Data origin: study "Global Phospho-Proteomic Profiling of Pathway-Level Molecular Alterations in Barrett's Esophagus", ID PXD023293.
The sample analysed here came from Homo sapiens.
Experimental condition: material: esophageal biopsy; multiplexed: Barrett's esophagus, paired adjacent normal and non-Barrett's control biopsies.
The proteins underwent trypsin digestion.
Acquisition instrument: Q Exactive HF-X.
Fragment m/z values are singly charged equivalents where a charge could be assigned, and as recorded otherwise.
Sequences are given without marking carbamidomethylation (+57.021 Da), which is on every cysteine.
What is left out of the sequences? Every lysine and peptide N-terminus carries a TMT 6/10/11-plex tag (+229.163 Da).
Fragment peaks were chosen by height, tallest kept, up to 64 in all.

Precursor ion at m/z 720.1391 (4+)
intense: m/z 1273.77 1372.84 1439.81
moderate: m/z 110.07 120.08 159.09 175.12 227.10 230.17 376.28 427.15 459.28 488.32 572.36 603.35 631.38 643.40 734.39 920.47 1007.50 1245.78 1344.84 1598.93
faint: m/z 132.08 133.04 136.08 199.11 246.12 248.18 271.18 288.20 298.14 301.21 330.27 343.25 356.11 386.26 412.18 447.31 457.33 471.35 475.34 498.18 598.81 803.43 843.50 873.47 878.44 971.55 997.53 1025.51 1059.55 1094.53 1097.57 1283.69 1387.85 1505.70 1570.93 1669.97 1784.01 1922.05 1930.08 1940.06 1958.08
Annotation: 175.12 (y1 +R) | 288.20 (y2 +I) | 488.32 (y4 +TV) | 603.35 (y5 +D) | 734.39 (y6 +M) | 920.47 (y7 +W) | 1007.50 (y8 +S) | 1094.53 (y9 +S) | 1505.70 (y13) | 301.21 (b1 +A) | 459.28 (b3 +SA) | 572.36 (b4 +L) | 643.40 (b5 +A) | 803.43 (b6 +C) | 1273.77 (b8 +LK) | 1372.84 (b9 +V) | 1598.93 (b11 +PE) | 1669.97 (b12 +A) | 1784.01 (b13 +N) | 1958.08 (b15 +SS) | 271.18 (y2-NH3) | 1940.06 (b15-H2O) | 1245.78 (a8) | 1344.84 (a9) | 1570.93 (a11) | 1930.08 (a15) | 199.11 (internal PE-CO) | 227.10 (internal PE) | 298.14 (internal PEA) | 412.18 (internal PEAN) | 457.33 (internal KV) | 471.35 (internal LK) | 631.38 (internal CLK) | 133.04 (immonium C(cam)) | 159.09 (immonium W) | 230.17 (whole tag)
Putative peptide: ASALACLKVPEANSSWMDTVIR
Confidence: 99%
Chemical formula: C120[13C]8H211N31[15N]2O37S2
Theoretical neutral mass: 2876.5294 Da
Cleavages seen: 17 of 21
Protein match: Dihydrolipoyllysine-residue acetyltransferase component of pyruvate dehydrogenase complex, mitochondrial (DLAT, P10515)
Residues: 483-504